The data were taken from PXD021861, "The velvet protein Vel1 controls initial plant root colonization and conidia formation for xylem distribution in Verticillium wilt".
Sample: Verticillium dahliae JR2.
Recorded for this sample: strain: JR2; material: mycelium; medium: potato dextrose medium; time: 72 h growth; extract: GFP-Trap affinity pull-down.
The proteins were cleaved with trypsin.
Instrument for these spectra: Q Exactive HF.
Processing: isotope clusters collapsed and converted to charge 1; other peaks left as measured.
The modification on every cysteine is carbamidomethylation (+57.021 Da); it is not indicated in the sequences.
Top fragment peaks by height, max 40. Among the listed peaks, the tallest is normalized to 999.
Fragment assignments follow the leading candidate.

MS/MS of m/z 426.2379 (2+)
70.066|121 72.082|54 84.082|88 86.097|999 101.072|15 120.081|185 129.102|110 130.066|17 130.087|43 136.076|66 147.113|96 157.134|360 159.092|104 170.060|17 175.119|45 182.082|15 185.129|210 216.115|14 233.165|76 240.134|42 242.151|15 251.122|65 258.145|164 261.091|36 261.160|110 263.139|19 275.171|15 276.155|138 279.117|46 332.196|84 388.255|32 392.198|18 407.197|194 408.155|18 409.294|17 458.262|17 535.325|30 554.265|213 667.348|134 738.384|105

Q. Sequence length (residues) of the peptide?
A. A total of 7 residues.

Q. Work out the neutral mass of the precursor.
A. Using (m/z − 1.00728) × 2, the mass is 850.461 Da.

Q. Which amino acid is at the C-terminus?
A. It is lysine (K).

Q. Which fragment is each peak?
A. 84.082 -> imm(K-NH3); 86.097 -> imm(L/I); 120.081 -> imm(F); 129.102 -> y1-H2O; 130.087 -> y1-NH3; 147.113 -> y1; 157.134 -> a2; 185.129 -> b2; 233.165 -> int IF-CO; 251.122 -> int FM-CO; 258.145 -> y2-H2O; 261.091 -> int ME; 261.160 -> int IF; 276.155 -> y2; 279.117 -> int FM; 332.196 -> int AIF; 392.198 -> int IFM; 407.197 -> y3; 554.265 -> y4; 667.348 -> y5; 738.384 -> y6

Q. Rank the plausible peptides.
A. LAIFMEK 99%

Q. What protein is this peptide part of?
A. 40S ribosomal protein S6 (BJF96_g298, A0A366NXJ3), residues 24 to 30.

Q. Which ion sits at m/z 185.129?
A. Peak at m/z 185.129, assigned b2: the first 2 residues (LA), charge 1+.

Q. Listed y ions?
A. y1, y2, y3, y4, y5 and y6.

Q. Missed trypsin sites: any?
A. There are none.